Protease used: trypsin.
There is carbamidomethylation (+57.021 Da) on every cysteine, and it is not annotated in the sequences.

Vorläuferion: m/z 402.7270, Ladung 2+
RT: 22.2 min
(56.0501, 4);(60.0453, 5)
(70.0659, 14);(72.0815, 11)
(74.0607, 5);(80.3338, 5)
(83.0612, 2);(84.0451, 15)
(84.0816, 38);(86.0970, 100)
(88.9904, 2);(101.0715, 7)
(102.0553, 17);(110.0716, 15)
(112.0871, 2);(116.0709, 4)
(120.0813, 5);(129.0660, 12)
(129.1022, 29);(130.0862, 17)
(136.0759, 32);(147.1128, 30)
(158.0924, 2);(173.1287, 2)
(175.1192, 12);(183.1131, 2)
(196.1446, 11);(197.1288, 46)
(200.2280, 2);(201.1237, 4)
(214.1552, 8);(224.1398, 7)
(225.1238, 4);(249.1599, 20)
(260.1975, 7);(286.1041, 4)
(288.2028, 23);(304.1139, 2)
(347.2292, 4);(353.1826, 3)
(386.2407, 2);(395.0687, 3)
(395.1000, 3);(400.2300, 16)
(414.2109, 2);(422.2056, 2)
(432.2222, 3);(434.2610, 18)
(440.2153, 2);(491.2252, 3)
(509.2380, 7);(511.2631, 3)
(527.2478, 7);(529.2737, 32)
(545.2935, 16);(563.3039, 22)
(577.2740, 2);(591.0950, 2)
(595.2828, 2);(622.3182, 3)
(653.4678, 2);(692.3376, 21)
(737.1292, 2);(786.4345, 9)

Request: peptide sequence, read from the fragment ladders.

Since the precursor at m/z 402.7270 has charge 2+, its neutral mass is 803.439 Da.

Starting from water plus a proton (19.018), the y series reads from the C-terminus:
y1 147.1128: +128.0950 = K
y2 260.1975: +113.0847 = L/I
y3 347.2292: +87.0317 = S
y4 434.2610: +87.0318 = S
y5 563.3039: +129.0429 = E
Subtract the last y ion from the whole peptide (MH+): 241.14 = a gap, perhaps L/I + Q

Partial sequence: [241.14 Da]ESSLK. Leu and Ile weigh the same, so both are written L.

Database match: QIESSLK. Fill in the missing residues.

- QI: calculated 241.143, observed 241.14
Whole peptide: calculated 803.439 Da, measured 803.439.

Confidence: almost certain
Assignments:
mz,ion
86.0970,L/I immonium
84.0816,K-NH3 immonium
147.1128,y1+
129.1022,y1-H2O+
563.3039,y5+
434.2610,y4+
130.0862,y1-NH3+
102.0553,E immonium
545.2935,y5-H2O+
84.0451,E-H2O immonium
214.1552,a2+
260.1975,y2+
101.0715,a1+
224.1398,b2-H2O+
527.2478,b5-H2O+
60.0453,S immonium
225.1238,b2-NH3+
347.2292,y3+
286.1041,int ESS-H2O
353.1826,b3-H2O+
440.2153,b4-H2O+
304.1139,int ESS